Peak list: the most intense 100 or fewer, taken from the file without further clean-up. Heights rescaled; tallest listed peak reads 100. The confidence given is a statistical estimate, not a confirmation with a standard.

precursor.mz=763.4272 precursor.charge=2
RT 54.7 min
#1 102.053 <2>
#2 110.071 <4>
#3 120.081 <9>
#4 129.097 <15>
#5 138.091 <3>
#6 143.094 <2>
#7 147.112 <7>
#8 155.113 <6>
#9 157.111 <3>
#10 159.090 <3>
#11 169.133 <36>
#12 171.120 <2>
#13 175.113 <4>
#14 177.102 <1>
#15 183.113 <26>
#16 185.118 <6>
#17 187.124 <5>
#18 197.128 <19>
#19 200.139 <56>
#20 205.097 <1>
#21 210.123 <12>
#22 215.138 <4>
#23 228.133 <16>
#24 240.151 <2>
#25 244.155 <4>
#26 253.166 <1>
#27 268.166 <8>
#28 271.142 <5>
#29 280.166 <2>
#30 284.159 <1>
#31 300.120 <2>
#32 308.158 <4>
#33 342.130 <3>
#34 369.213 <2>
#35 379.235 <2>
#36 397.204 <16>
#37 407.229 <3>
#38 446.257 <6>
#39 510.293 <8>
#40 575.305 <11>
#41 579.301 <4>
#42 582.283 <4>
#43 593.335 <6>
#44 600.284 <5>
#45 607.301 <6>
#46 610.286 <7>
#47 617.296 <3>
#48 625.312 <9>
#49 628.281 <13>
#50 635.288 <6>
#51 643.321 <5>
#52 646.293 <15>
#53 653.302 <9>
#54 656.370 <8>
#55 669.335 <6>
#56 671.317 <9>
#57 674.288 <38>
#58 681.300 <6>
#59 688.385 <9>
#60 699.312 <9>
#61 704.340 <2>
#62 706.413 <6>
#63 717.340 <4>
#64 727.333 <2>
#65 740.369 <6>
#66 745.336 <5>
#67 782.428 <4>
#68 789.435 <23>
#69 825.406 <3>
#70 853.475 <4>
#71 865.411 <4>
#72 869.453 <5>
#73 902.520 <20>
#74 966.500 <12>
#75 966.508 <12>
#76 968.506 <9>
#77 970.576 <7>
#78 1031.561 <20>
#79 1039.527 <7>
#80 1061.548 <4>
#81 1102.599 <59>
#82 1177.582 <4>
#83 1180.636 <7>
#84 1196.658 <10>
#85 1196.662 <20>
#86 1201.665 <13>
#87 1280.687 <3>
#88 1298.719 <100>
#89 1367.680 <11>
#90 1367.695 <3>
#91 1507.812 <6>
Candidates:
  QVPVAELTIEDALK (99%)
Share of listed intensity explained: 49%; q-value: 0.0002; Peptide ends: one end was not made by the enzyme; Order not fixed by the main ion series: Q1-V2, D11-L13
Peak labels: y1 = 147.112 | internal VP-CO = 169.133 | internal VP = 197.128 | a2 = 200.139 | b2-H2O = 210.123 | internal LT = 215.138 | b2 = 228.133 | internal PVA = 268.166 | b3-NH3 = 308.158 | b4-NH3 = 407.229 | y4 = 446.257 | internal PVAEL = 510.293 | y5 = 575.305 | y6 = 688.385 | y7 = 789.435 | y8 = 902.520 | y9 = 1031.561 | y10 = 1102.599 | y11 = 1201.665 | y12 = 1298.719

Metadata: Protein cleavage by trypsin.